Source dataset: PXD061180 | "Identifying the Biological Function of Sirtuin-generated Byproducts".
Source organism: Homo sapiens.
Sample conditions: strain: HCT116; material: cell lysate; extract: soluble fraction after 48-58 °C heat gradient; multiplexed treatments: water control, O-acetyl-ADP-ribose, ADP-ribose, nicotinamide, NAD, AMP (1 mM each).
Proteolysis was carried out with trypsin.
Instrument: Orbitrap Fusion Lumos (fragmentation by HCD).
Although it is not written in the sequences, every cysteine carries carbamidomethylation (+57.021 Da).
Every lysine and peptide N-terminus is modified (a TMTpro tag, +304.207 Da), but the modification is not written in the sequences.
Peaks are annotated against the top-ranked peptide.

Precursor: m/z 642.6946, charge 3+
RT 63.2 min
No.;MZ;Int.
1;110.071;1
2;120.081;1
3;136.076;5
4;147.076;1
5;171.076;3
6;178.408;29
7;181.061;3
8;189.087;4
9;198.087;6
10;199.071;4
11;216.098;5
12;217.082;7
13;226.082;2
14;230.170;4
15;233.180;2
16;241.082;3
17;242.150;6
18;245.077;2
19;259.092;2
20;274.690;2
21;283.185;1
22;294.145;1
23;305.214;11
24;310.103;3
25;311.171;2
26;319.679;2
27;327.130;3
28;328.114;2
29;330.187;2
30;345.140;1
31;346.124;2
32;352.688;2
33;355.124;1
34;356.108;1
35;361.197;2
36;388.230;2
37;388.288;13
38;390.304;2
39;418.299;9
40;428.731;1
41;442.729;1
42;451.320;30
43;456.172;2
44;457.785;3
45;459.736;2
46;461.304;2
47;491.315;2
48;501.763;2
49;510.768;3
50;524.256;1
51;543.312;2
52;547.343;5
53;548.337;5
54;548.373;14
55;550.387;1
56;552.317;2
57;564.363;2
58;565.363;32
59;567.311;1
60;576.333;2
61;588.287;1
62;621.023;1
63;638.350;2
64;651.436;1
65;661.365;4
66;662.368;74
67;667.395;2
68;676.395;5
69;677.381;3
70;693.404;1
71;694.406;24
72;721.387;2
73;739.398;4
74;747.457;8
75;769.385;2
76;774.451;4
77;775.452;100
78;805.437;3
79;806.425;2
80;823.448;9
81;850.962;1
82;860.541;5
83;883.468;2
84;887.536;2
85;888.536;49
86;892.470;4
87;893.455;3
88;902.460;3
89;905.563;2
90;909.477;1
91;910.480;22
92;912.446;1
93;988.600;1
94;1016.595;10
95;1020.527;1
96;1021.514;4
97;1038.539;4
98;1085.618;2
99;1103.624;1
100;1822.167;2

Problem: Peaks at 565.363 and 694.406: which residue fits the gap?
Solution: Peak-to-peak difference 129.043; matches glutamate (E), residue mass 129.043.

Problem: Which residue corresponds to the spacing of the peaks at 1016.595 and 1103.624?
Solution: They sit 87.029 apart, and that matches serine (S) (residue mass 87.032).

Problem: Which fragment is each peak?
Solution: 189.087 (int SE-CO) | 198.087 (int QS-H2O) | 199.071 (int SE-H2O) | 216.098 (int QS) | 217.082 (int SE) | 241.082 (int EE-H2O) | 242.150 (int LQ) | 245.077 (int ED) | 259.092 (int EE) | 283.185 (y2++) | 305.214 (intact tag) | 327.130 (int QSE-H2O) | 328.114 (int SEE-H2O) | 345.140 (int QSE) | 346.124 (int SEE) | 390.304 (a1+) | 418.299 (b1+) | 451.320 (y1+) | 510.768 (y6-H2O++) | 547.343 (b2+) | 548.337 (y2-NH3+) | 565.363 (y2+) | 567.311 (y7-H2O++) | 662.368 (b3+) | 676.395 (y3-H2O+) | 677.381 (y3-NH3+) | 694.406 (y3+) | 747.457 (a4+) | 775.452 (b4+) | 805.437 (y4-H2O+) | 806.425 (y4-NH3+) | 823.448 (y4+) | 860.541 (a5+) | 888.536 (b5+) | 892.470 (y5-H2O+) | 893.455 (y5-NH3+) | 910.480 (y5+) | 988.600 (a6+) | 1016.595 (b6+) | 1020.527 (y6-H2O+) | 1021.514 (y6-NH3+) | 1038.539 (y6+) | 1085.618 (b7-H2O+) | 1103.624 (b7+)

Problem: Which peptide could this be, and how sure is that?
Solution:
- IEDLLQSEENK - 0.99

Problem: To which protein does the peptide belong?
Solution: Poly(A)-specific ribonuclease PARN (PARN, O95453), residues 188 to 198.

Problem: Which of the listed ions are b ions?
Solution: b1, b2, b3, b4, b5, b6 and b7.

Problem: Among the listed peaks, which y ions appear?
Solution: y1, y2, y3, y4, y5 and y6.